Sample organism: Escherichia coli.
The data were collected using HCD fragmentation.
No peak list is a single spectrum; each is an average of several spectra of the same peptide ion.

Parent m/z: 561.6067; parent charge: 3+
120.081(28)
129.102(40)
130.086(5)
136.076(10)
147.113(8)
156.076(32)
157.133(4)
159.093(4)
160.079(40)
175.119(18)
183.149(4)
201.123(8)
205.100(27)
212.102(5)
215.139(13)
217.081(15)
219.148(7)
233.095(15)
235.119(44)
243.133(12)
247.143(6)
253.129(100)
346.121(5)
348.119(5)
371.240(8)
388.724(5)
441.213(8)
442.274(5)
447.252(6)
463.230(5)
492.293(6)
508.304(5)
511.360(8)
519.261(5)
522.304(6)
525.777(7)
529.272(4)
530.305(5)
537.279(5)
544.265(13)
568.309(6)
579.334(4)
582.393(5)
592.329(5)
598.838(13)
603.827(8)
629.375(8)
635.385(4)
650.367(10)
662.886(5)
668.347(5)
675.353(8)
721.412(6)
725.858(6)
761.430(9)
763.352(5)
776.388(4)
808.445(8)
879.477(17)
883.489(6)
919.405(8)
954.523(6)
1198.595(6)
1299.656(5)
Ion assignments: 253.129 = y(2); 235.119 = y(2)-H2O; 156.076 = y(1); 205.100 = a(2); 233.095 = b(2); 603.827 = y(12)++; 522.304 = y(5); 568.309 = y(11)++; 725.858 = y(14)++; 346.121 = int(TDE); 668.347 = y(13)++; 348.119 = b(3); 635.385 = y(6); 776.388 = y(15)++
What it could be:
  MTDEAGEDAKLVAVPH	firm
Modifications: none; Chemical formula: C71H115N19O26S; Monoisotopic mass: 1681.7981 Da; Intensity explained: 37%; Backbone bonds with an ion: 9 of 15; Protein: Inorganic pyrophosphatase (ppa, P0A7A9); Taxon: Escherichia coli; Stretches of unproven order: G6-K10, V12-V14